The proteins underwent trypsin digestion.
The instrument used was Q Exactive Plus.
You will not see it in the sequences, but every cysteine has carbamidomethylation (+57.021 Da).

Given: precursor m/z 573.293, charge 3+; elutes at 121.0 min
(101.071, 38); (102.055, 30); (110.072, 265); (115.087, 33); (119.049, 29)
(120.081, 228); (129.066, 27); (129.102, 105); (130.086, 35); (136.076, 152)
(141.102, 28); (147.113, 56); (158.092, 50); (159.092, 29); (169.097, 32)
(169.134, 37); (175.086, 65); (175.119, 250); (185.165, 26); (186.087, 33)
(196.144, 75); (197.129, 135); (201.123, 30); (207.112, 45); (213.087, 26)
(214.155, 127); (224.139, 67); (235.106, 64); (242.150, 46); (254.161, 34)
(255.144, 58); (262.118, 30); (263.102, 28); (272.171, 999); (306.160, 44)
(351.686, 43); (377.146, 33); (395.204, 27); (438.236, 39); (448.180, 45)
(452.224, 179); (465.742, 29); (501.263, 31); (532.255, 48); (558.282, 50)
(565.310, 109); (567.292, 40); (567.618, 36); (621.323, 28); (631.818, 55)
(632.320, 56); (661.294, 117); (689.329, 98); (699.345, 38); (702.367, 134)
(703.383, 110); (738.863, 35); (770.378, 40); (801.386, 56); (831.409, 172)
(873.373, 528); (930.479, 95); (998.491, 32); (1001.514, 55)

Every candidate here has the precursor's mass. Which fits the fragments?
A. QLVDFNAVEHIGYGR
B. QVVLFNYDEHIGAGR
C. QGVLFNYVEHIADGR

Option: A; peptide: QLVDFNAVEHIGYGR. Ion types: b and y; matched: 16 for A, 1 for B and 2 for C.

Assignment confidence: very strong, 99%
Annotation: imm H (110.072) | y1 (175.119) | imm F (120.081) | y4 (452.224) | y7 (831.409) | imm Y (136.076) | y6 (702.367) | a2 (214.155) | y5 (565.310) | y12++ (689.329) | y8 (930.479) | b2-H2O (224.139) | int DF-CO (235.106) | y11++ isotope (632.320) | y9 (1001.514) | y11++ (631.818) | y10++ (558.282) | y1-NH3 (158.092) | b2 (242.150) | int DFNA (448.180) | y6++ (351.686) | precursor-H2O+++ (567.292) | b7-H2O (770.378) | b4-H2O (438.236) | b6-H2O (699.345) | a1 (101.071) | precursor-NH3+++ (567.618) | y13++ (738.863) | int NA (186.087) | int DFN (377.146) | b9-H2O (998.491) | y9++ (501.263) | imm E (102.055) | int FN (262.118) | y8++ (465.742) | int DF (263.102) | y3 (395.204)